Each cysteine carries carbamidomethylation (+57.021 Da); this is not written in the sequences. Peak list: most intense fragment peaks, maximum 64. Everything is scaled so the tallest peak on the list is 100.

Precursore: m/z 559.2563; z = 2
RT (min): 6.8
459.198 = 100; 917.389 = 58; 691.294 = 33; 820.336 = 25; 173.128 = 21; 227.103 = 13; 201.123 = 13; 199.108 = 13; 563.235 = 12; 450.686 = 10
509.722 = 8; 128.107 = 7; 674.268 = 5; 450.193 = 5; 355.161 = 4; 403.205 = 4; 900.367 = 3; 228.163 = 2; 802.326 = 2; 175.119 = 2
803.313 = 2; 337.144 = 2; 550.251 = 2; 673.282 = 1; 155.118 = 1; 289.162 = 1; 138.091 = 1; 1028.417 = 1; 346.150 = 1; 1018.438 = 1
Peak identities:
| m/z | ion |
|---|---|
| 175.119 | y1 +R |
| 289.162 | y2 +N |
| 403.205 | y3 +N |
| 563.235 | y4 +C |
| 691.294 | y5 +Q |
| 346.150 | y5(2+) |
| 820.336 | y6 +E |
| 917.389 | y7 +P |
| 459.198 | y7(2+) |
| 1018.438 | y8 +T |
| 509.722 | y8(2+) |
| 201.123 | b2 +VT |
| 674.268 | y5-NH3 |
| 802.326 | y6-H2O |
| 803.313 | y6-NH3 |
| 900.367 | y7-NH3 |
| 450.193 | y7-H2O(2+) |
| 450.686 | y7-NH3(2+) |
| 173.128 | a2 |
| 550.251 | precursor-H2O(2+) |
| 199.108 | internal TP |
| 227.103 | internal PE |
| 355.161 | internal PEQ |
Matches:
1. VTPEQCNNR	99%
Modified residues: only the fixed ones; Matched intensity: 95%; Measured neutral mass: 1116.498 Da

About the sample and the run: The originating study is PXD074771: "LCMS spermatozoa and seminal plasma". Sample organism: Equus caballus. Paired proteomic comparison of seminal plasma and spermatozoa fractions obtained from the same ejaculates of adult stallions. The aim is to compare abundance-based functional specialization between the two semen compartments. The sample: material: seminal plasma. Proteins were proteolysed with trypsin. These are HCD spectra acquired on Q Exactive HF.